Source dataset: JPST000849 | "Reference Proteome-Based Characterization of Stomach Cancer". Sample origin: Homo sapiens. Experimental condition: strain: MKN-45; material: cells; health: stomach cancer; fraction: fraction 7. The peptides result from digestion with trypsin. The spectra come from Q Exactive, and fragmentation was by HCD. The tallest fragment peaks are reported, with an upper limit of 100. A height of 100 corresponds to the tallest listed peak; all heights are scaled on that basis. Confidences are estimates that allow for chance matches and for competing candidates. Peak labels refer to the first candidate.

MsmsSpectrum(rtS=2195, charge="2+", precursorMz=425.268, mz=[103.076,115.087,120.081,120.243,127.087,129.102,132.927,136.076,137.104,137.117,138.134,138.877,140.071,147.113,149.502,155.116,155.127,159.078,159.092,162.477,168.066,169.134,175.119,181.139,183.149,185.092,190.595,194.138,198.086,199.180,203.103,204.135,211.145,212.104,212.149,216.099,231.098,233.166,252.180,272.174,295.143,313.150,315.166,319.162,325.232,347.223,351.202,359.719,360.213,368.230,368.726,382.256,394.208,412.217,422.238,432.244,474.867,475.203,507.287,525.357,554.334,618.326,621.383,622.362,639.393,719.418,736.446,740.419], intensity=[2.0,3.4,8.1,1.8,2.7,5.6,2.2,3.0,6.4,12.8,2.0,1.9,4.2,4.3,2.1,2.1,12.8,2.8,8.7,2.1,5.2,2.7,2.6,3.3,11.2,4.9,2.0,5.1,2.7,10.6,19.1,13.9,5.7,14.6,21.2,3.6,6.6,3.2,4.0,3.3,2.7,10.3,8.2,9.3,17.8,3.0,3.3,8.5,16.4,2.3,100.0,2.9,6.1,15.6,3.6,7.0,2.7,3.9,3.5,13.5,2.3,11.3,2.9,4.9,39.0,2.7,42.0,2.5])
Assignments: y1-H2O = 137.12, y1 = 155.13, a2 = 183.15, y2-H2O = 194.14, int NT-H2O = 198.09, b2 = 211.15, int PN = 212.10, y2 = 212.15, int NT = 216.10, int PNT-H2O = 295.14, int PNT = 313.15, int NTV = 315.17, y3 = 325.23, y7-H2O++ = 359.72, y7-NH3++ = 360.21, y7++ = 368.73, int PNTV = 412.22, y6-H2O = 621.38, y6-NH3 = 622.36, y6 = 639.39, y7-NH3 = 719.42, y7 = 736.45
Match: LPNTVLGK(+8)
Match confidence: almost certain
Not ruled out: -
Modified residues: a heavy SILAC label on K8; Chemical formula: C32[13C]6H68N8[15N]2O11; Calculated monoisotopic mass: 848.5211 Da; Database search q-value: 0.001; Protein match: EH domain-containing protein 1 (EHD1, Q9H4M9); Measured neutral mass: 848.521 Da; Order taken from the database: N3-V5